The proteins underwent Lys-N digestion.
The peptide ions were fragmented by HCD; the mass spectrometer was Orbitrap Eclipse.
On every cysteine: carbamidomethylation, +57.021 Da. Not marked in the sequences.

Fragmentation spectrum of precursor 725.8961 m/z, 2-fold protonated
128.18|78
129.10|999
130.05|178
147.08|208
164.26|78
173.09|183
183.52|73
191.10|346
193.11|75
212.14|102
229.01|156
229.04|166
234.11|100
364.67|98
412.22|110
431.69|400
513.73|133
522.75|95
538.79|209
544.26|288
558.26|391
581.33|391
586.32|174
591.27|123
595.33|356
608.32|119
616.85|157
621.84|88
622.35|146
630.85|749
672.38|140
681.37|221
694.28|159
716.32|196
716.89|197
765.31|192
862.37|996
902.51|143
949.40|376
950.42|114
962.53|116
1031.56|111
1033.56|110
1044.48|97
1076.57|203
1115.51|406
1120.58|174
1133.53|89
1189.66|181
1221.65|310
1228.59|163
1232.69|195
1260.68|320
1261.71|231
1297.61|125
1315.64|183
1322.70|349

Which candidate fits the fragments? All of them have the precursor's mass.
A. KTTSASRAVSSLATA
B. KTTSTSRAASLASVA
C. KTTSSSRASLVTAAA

Select A (KTTSASRAVSSLATA). b and y ions matched in the spectrum: 14 for A, 5 for B and 5 for C.

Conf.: confident, 99%
Fragment assignments: [(173.09, "y2-H2O"), (191.10, "y2"), (212.14, "b2-H2O"), (538.79, "b11²⁺"), (586.32, "b12-H2O²⁺"), (595.33, "b12²⁺"), (621.84, "b13-H2O²⁺"), (622.35, "b13-NH3²⁺"), (630.85, "b13²⁺"), (672.38, "b14-H2O²⁺"), (681.37, "b14²⁺"), (716.89, "p-H2O²⁺"), (902.51, "b9"), (962.53, "y10"), (1033.56, "y11"), (1076.57, "b11"), (1120.58, "y12"), (1189.66, "b12"), (1221.65, "y13"), (1260.68, "b13"), (1322.70, "y14")]
Another precursor seems to contribute: KSDPYHATSGALSPAKDCGSQ [z=3] - y1 147.08, y2 234.11, b5 591.27, y6 694.28, y8 862.37, b10 1044.48, b11 1115.51, y11 1133.53, b12 1228.59